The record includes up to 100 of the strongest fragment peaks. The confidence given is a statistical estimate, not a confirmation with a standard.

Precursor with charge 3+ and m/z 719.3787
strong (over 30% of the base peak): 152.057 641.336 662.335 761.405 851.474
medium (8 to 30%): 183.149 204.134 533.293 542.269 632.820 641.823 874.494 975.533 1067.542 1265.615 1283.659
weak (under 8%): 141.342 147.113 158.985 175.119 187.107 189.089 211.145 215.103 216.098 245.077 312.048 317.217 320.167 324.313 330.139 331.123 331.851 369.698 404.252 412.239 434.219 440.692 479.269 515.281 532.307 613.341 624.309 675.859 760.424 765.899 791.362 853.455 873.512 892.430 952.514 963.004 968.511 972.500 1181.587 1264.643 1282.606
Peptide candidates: {"VDGNRVPITDNTIVEQ[Deamidated]SLGK": "98%"}
Modifications: deamidation on Q16
Calculated mass: 2155.1121 Da
Mass error: +1.0 ppm
From protein: Large ribosomal subunit protein uL30 (rpl-7, O01802)
Position in protein: 158-177
Species: Caenorhabditis elegans
Residues the ladder does not order: V1-D2, G3-R5
Assigned peaks: 761.405 is y7+, 641.336 is b6+, 851.474 is b8+, 662.335 is y6+, 874.494 is y8+, 1067.542 is b10+, 641.823 is b12++, 1265.615 is b12-NH3+, 204.134 is y2+, 632.820 is b12-H2O++, 183.149 is PI-CO internal, 533.293 is y5+, 975.533 is y9+, 542.269 is b5+, 404.252 is y4+, 216.098 is NT internal, 147.113 is y1+, 215.103 is b2+, 613.341 is a6+, 1181.587 is b11+, 624.309 is b6-NH3+, 952.514 is b9+, 963.004 is y18-NH3++, 211.145 is PI internal, 331.123 is TDN internal, 369.698 is b7++, 317.217 is y3+, 515.281 is y5-H2O+, 187.107 is a2+, 479.269 is y9-H2O++

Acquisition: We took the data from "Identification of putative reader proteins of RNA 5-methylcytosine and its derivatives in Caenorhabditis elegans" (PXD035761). Origin (species): Caenorhabditis elegans. Sample conditions: material: whole worm lysate, RNA bait pulldown; time: gravid adult; medium: NGM plates with E. coli HB101. Cleavage enzyme: trypsin. Acquired on Q Exactive. Fragment peaks have been charge-reduced to 1+ wherever their charge could be determined.